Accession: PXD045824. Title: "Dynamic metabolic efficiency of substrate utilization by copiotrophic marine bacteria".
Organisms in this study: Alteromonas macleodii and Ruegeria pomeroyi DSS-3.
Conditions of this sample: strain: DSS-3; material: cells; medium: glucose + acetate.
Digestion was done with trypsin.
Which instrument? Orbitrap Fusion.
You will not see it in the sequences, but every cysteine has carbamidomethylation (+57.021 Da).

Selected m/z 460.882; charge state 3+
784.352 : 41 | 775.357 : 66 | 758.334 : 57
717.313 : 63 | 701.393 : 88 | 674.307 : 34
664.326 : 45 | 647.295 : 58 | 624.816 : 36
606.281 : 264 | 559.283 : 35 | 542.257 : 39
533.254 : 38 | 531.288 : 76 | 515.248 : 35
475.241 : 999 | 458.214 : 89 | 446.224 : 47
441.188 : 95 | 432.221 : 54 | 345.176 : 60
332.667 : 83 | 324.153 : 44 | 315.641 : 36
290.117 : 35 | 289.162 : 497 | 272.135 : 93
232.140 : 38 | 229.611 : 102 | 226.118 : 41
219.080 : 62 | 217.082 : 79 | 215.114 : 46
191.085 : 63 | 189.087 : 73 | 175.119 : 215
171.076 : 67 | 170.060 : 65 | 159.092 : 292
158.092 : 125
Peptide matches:
1. TDKTSNQMWGGR [99%]
Molecular formula: C56H89N19O20S
Theoretical neutral mass: 1379.6252 Da
Cleavages seen: 10 of 11
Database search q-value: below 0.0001
Protein: Argininosuccinate lyase (argH, Q5LXC0)
Protein's organism: Ruegeria pomeroyi
Peaks accounted for: 158.092 = y1-NH3; 159.092 = immonium W; 175.119 = y1; 189.087 = a2; 215.114 = y2-NH3; 217.082 = b2; 229.611 = y4-NH3++; 232.140 = y2; 272.135 = y3-NH3; 289.162 = y3; 315.641 = b6-NH3++; 324.153 = b6++; 345.176 = b3; 446.224 = b4; 458.214 = y4-NH3; 475.241 = y4; 515.248 = b5-H2O; 533.254 = b5; 606.281 = y5; 647.295 = b6; 717.313 = y6-NH3; 758.334 = b7-NH3; 775.357 = b7